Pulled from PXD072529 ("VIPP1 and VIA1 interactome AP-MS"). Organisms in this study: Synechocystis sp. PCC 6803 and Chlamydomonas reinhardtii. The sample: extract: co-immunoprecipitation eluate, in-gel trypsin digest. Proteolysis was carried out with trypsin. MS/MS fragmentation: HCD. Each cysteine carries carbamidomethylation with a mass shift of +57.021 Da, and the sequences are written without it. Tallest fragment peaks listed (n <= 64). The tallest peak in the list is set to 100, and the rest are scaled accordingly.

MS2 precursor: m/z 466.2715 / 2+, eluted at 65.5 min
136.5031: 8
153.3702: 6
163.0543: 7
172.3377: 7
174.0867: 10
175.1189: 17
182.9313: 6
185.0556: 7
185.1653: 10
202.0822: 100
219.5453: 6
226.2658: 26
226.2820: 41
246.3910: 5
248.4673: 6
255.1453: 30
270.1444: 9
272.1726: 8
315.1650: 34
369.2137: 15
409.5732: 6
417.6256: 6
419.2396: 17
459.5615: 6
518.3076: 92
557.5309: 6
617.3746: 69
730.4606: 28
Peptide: SNLVVFPR
Chance of being right: 0.99
Close rivals: nothing close
Elemental formula: C43H70N12O11 | Theoretical neutral mass: 930.5287 Da | Mass error: -0.3 ppm | Matched intensity: 70% | Backbone bonds with an ion: 6 of 7 | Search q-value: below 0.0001 | Precursor neutral mass: 930.528 Da
Ions assigned: b2 at 202.0822 | y4 at 518.3076 | y5 at 617.3746 | b3 at 315.1650 | y2-NH3 at 255.1453 | y6 at 730.4606 | y1 at 175.1189 | y3 at 419.2396 | a2 at 174.0867 | y2 at 272.1726 | b2-NH3 at 185.0556